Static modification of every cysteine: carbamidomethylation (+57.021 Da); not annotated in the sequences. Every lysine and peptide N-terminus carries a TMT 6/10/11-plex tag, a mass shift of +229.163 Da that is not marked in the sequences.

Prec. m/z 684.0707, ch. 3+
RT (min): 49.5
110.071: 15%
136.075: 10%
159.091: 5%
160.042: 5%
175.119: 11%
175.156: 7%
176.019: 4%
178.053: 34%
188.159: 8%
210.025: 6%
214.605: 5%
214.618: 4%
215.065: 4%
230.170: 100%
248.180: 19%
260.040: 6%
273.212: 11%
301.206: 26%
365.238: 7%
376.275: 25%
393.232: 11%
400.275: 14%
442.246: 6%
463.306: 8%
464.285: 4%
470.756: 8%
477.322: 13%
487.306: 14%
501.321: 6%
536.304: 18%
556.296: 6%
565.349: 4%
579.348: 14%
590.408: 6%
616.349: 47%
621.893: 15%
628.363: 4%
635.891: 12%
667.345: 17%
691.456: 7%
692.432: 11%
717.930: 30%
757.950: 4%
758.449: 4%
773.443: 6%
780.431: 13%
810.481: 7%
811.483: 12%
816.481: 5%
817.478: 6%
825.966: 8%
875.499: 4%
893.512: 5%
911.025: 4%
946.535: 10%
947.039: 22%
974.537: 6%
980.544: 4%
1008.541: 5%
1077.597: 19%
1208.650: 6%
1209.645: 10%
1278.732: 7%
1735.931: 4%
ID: AVTDKPSLLMCK
Certainty: 99%
Next best: none close
Elemental formula: C82[13C]12H163N18[15N]3O24S2
Calculated mass: 2049.1935 Da
Error: -1.6 ppm
Share of listed intensity explained: 54%
Cleavages seen: 11 of 11
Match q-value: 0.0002
Stretches of unproven order: none
Assigned peaks:
ion	m/z
cleaved tag	230.17
b4+	616.35
y8++	717.93
b1+	301.21
y1+	376.28
y7+	1077.60
y2+	536.30
y3+	667.35
b2+	400.28
b7++	579.35
b5++	487.31
y4+	780.43
b8++	635.89
a1+	273.21
b9++	692.43
y10++	825.97
b3+	501.32
y5+	893.51
b10++ iso1	758.45
y6+	980.54
b10++	757.95
y11++	875.50

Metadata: Enzyme used for proteolysis: trypsin.